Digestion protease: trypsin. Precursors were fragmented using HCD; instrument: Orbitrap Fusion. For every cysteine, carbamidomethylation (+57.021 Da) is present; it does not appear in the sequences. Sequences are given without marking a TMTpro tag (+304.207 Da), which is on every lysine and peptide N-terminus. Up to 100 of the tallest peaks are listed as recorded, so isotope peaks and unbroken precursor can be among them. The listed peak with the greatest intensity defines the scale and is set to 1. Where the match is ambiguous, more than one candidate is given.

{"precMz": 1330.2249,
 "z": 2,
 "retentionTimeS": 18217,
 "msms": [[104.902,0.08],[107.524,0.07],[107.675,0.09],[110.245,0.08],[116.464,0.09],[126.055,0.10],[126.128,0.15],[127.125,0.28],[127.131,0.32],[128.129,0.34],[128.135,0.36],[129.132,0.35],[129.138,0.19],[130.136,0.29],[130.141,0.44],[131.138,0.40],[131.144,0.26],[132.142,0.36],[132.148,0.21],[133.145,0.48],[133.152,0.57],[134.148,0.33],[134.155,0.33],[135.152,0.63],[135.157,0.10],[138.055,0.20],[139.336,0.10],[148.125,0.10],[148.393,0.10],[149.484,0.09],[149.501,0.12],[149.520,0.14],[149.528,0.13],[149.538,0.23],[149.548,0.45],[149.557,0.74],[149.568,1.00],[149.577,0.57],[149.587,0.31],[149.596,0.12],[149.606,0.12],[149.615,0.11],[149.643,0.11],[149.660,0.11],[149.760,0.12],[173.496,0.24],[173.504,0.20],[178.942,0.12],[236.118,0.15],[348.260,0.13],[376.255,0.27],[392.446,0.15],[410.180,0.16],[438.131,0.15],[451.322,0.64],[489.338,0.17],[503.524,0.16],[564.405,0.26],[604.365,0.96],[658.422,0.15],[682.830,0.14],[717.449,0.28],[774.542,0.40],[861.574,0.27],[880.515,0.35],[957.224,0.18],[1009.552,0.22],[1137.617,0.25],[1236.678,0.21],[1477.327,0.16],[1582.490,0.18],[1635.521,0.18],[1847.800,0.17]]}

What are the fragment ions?
126.128 reporter; 127.125 reporter; 127.131 reporter; 128.129 reporter; 128.135 reporter; 129.132 reporter; 129.138 reporter; 130.136 reporter; 130.141 reporter; 131.138 reporter; 131.144 reporter; 132.142 reporter; 132.148 reporter; 133.145 reporter; 133.152 reporter; 134.148 reporter; 134.155 reporter; 135.152 reporter; 135.157 reporter; 348.260 a1; 376.255 b1; 451.322 y1; 489.338 b2; 564.405 y2; 604.365 b3; 717.449 b4; 774.542 y4; 861.574 y5; 880.515 b5; 1009.552 b6; 1137.617 b7; 1236.678 b8

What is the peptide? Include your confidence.
AIDIYEQVGTSAMDSPLLK, probability 99%

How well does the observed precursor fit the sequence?
The calculated m/z is 1330.2291, so the error is -3.1 ppm.

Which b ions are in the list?
b1, b2, b3, b4, b5, b6, b7 and b8.